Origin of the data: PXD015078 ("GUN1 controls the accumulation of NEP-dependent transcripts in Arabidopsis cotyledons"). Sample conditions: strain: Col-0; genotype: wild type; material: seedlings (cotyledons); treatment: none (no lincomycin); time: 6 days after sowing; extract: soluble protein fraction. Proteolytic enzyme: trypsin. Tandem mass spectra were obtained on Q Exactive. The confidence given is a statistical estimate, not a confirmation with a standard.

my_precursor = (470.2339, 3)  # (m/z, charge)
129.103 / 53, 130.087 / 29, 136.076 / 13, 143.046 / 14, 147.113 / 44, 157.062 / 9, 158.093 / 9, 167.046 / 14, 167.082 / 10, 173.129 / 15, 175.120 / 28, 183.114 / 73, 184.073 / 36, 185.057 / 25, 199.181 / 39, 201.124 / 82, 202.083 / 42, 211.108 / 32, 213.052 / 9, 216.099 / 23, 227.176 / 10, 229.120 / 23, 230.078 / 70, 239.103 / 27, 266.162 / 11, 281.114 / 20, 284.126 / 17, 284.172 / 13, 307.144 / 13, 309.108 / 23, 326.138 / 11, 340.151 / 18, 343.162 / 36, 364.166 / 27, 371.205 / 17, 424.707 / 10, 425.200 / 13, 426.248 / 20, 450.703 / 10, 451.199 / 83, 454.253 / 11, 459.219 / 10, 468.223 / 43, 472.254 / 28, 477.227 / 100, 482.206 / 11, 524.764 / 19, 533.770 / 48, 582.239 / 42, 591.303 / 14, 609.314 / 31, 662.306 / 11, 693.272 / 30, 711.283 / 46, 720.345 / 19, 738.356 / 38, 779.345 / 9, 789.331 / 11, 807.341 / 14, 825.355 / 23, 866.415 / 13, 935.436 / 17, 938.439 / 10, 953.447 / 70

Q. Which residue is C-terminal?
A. K = lysine.

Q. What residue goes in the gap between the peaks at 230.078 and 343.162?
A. Spacing 113.084 -> leucine or isoleucine (L/I), residue mass 113.084.

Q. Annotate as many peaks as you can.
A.
m/z 129.103: y1-18
m/z 130.087: y1-17
m/z 147.113: y1
m/z 173.129: internal IS-28
m/z 183.114: internal IS-18
m/z 199.181: internal LI-28
m/z 201.124: internal IS
m/z 202.083: a2
m/z 213.052: b2-17
m/z 216.099: internal SQ
m/z 227.176: internal LI
m/z 229.120: internal DL
m/z 230.078: b2
m/z 266.162: y2-18
m/z 284.172: y2
m/z 326.138: b3-17
m/z 343.162: b3
m/z 371.205: y3
m/z 424.707: y7-18^2+
m/z 425.200: y7-17^2+
m/z 468.223: y8-18^2+
m/z 472.254: y4
m/z 477.227: y8^2+
m/z 524.764: y9-18^2+
m/z 533.770: y9^2+
m/z 591.303: y5-18
m/z 609.314: y5
m/z 720.345: y6-18
m/z 738.356: y6
m/z 866.415: y7
m/z 935.436: y8-18
m/z 953.447: y8

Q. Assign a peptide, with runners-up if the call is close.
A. NDLISQEHTSHK, probability 99%

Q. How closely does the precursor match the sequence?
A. Compared with the calculated m/z (470.2320), the error amounts to +4.0 ppm.

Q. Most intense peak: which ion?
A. The peak at m/z 477.227 belongs to y8^2+, i.e. the last 8 residues (SQEHTSHK), charge 2+.

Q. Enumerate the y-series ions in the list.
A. y1, y2, y3, y4, y5, y6, y7, y8 and y9.